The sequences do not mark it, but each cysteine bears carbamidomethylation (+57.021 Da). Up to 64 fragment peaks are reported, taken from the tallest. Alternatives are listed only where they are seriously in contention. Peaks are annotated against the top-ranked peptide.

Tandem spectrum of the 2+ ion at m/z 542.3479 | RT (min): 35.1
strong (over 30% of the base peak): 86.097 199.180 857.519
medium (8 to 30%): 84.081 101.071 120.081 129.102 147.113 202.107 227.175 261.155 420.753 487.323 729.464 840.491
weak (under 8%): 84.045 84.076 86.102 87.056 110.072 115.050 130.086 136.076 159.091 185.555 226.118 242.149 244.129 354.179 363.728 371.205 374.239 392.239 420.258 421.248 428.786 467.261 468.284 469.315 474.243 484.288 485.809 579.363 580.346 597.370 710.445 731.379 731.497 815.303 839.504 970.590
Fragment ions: y1 +K (147.11); y2 +N (261.16); y3 +L (374.24); y4 +I (487.32); y5 +K(gg) (729.46); y6 +Q (857.52); y7^2 +I (485.81); b2 +II (227.18); b4 +QK(gg) (597.37); y1-H2O (129.10); y1-NH3 (130.09); y2-NH3 (244.13); y4-H2O (469.32); y6-NH3 (840.49); y6-NH3^2 (420.75); b4-H2O (579.36); b4-NH3 (580.35); a2 (199.18); internal IQ (242.15); internal QK(gg) (371.21); internal IQK(gg) (484.29); immonium Q-NH3 (84.05); immonium K-NH3 (84.08); immonium L/I (86.10); immonium N (87.06); immonium Q (101.07)
What it could be:
1. IIQK(gg)ILNK [0.99]
Formula: C49H90N14O13
Monoisotopic mass: 1082.6812 Da
Mass error: +0.1 ppm
Share of listed intensity explained: 79%
Order not fixed by the main ion series: none

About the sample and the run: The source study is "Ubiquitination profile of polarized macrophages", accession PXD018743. Derived from Mus musculus. Recorded for this sample: material: macrophages; treatment: lipopolysaccharide; extract: K-ε-GG ubiquitin remnant peptide enrichment. The enzyme used for digestion was trypsin. Instrument and fragmentation method: Q Exactive, HCD.